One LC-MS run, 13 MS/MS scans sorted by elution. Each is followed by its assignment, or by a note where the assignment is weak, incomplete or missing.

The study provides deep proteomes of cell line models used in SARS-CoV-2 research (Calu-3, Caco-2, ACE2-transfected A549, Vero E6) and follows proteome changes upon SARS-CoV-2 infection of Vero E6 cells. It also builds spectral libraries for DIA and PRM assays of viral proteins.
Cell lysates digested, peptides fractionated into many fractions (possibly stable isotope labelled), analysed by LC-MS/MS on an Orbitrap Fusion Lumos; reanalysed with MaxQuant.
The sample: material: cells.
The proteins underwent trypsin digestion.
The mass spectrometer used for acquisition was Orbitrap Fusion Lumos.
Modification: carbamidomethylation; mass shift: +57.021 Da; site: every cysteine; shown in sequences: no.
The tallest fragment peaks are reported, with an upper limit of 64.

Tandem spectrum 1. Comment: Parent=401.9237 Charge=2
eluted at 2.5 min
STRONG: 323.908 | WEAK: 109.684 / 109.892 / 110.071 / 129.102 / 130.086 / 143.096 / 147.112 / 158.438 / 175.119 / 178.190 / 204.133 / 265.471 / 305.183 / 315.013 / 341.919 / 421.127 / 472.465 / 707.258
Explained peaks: none
Suggested sequence: no confident match

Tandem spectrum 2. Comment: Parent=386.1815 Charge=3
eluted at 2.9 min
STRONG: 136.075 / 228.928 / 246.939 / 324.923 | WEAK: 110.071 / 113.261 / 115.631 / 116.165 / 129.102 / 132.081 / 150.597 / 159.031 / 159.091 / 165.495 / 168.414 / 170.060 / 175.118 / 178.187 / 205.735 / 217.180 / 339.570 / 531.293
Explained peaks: none
Suggested sequence: no reliable match

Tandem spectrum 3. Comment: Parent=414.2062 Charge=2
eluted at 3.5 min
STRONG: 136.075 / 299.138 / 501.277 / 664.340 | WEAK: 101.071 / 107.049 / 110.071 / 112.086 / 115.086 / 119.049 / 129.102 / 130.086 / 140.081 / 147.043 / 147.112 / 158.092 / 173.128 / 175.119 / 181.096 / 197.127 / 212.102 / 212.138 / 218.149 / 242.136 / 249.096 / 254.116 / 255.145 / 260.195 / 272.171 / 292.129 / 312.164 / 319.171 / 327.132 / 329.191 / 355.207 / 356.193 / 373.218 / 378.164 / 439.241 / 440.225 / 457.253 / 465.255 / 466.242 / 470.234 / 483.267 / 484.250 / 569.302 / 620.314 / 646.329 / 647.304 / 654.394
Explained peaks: none
Suggested sequence: no reliable match

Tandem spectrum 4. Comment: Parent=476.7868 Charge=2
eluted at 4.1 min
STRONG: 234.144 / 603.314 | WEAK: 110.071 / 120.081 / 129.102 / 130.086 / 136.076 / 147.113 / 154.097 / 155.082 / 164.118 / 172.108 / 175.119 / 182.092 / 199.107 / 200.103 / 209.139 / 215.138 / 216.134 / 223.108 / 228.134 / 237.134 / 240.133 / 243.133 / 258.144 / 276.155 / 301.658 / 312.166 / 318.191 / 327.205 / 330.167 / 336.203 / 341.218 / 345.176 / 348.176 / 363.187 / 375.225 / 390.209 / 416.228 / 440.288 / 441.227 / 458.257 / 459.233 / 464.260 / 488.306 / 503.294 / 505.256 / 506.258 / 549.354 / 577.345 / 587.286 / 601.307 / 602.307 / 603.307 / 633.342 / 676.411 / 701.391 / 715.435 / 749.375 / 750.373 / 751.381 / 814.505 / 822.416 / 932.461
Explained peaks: none
Suggested sequence: not identified

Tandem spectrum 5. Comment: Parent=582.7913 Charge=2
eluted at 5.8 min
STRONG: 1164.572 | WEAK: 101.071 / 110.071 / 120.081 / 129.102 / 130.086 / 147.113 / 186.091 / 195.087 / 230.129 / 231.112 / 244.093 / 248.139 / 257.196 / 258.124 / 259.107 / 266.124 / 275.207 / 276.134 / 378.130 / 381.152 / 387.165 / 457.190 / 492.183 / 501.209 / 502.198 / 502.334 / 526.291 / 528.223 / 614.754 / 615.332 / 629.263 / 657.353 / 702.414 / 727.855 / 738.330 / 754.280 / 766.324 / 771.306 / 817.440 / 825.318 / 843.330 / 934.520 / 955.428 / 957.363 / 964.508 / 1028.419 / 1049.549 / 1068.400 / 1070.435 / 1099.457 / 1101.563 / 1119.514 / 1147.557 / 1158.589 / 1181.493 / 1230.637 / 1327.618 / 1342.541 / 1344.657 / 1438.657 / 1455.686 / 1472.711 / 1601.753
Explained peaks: none
Suggested sequence: no peptide assigned

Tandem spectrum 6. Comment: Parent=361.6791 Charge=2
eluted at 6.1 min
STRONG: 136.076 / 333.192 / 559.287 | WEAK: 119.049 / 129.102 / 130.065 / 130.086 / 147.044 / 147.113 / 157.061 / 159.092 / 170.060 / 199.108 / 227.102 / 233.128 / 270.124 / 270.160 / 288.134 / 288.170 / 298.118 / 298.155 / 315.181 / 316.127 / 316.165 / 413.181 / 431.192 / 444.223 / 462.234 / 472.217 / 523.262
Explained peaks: none
Suggested sequence: no confident match

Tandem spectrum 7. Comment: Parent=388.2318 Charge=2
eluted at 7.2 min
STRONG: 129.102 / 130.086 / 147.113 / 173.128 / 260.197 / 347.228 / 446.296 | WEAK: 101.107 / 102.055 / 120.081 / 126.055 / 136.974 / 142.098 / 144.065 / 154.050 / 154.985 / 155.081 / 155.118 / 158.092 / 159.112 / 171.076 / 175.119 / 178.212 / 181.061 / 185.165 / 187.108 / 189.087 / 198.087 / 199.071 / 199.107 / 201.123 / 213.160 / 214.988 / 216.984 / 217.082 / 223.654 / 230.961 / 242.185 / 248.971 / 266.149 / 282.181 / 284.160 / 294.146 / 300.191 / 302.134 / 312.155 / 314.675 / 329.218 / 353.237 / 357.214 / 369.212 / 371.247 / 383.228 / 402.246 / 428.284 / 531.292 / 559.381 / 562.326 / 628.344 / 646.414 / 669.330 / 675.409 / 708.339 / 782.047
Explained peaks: y1 +K = 147.113, y2 +L = 260.197, y3 +S = 347.228, y4 +V = 446.296, y4(2+) = 223.654, y5 +I = 559.381, y6 +S = 646.414, b2 +ES = 217.082, y1-H2O = 129.102, y1-NH3 = 130.086, y2-H2O = 242.185, y3-H2O = 329.218, y4-H2O = 428.284, b2-H2O = 199.071, b3-H2O = 312.155, a1 = 102.055, a2 = 189.087, internal VS-CO = 159.112, internal SI-CO = 173.128, internal IV-CO = 185.165, internal VS = 187.108, internal SI = 201.123, internal IV = 213.160, internal SIV-H2O = 282.181, internal SIV = 300.191, imm K = 101.107
Suggested sequence: ESIVSLK
Match probability: 95%
Molecular formula: C34H62N8O12
Calculated mass: 774.4487 Da
Precursor mass error: +0.4 ppm
Explained intensity: 75%
Backbone bonds with an ion: 6 of 6
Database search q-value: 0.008

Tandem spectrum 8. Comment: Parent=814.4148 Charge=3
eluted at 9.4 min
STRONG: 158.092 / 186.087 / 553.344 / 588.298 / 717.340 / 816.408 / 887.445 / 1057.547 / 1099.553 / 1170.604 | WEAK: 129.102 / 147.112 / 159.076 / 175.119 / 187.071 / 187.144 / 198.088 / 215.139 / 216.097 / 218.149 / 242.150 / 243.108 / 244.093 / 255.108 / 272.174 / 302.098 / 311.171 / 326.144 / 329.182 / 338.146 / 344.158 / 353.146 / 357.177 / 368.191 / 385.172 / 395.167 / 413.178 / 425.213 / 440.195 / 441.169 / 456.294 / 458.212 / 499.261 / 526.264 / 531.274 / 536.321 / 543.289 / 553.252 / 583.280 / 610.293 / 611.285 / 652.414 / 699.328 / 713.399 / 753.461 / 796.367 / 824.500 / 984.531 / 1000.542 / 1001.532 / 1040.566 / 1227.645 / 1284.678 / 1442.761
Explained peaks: none
Suggested sequence: unknown

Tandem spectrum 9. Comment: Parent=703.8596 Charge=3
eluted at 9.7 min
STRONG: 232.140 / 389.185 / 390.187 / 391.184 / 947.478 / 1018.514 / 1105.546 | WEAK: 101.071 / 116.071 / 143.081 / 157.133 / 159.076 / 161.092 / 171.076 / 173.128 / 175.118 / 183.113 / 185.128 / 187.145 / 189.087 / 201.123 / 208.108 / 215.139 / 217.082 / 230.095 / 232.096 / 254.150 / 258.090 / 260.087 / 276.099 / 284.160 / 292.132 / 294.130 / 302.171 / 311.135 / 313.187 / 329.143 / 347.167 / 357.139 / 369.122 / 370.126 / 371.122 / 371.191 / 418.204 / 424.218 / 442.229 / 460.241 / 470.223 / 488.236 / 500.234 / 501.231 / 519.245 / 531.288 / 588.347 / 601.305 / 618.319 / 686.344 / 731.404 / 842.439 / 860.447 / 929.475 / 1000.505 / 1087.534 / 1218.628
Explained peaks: none
Suggested sequence: no confident match

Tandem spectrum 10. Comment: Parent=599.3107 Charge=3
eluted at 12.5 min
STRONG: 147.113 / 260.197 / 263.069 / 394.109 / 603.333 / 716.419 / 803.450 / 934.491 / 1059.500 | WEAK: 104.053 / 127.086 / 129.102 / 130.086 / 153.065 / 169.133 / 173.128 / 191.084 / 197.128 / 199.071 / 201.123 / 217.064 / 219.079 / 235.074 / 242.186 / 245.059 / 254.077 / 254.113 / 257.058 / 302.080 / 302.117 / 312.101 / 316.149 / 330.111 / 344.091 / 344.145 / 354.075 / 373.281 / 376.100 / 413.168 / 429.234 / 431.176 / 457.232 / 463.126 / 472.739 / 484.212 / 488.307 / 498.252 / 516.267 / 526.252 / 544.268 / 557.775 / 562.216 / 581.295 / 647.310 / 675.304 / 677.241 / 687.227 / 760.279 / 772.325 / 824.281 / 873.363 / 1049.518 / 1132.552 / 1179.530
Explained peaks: none
Suggested sequence: unassigned

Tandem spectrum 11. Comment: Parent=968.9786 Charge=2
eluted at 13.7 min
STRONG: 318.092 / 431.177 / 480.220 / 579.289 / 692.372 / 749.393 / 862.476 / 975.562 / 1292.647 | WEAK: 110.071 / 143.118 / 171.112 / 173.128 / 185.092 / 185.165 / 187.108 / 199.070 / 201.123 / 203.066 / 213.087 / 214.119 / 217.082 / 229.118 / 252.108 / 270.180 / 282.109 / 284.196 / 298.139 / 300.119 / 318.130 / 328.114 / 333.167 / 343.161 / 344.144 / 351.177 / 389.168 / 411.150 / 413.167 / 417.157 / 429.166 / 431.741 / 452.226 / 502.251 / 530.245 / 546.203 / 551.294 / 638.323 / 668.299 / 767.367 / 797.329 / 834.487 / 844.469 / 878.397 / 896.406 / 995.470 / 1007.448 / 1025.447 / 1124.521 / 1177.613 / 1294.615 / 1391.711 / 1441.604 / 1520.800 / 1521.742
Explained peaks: none
Suggested sequence: not identified

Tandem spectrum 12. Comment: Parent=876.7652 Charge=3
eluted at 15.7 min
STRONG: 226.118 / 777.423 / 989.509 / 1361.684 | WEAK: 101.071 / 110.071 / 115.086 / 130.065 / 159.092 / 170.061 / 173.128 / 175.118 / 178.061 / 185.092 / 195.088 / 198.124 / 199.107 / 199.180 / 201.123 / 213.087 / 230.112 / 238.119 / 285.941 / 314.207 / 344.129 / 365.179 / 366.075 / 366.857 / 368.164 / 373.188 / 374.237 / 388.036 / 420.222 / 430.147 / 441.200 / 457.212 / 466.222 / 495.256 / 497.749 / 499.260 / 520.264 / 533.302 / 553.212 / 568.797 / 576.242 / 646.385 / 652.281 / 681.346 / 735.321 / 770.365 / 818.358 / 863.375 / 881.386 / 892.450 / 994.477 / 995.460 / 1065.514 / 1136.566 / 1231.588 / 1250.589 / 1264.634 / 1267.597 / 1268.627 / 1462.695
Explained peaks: none
Suggested sequence: unknown

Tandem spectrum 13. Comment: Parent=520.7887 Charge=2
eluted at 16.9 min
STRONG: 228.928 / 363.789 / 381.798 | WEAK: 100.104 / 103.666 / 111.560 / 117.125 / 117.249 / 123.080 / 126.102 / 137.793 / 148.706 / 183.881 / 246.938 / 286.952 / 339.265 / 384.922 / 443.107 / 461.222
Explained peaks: none
Suggested sequence: no confident match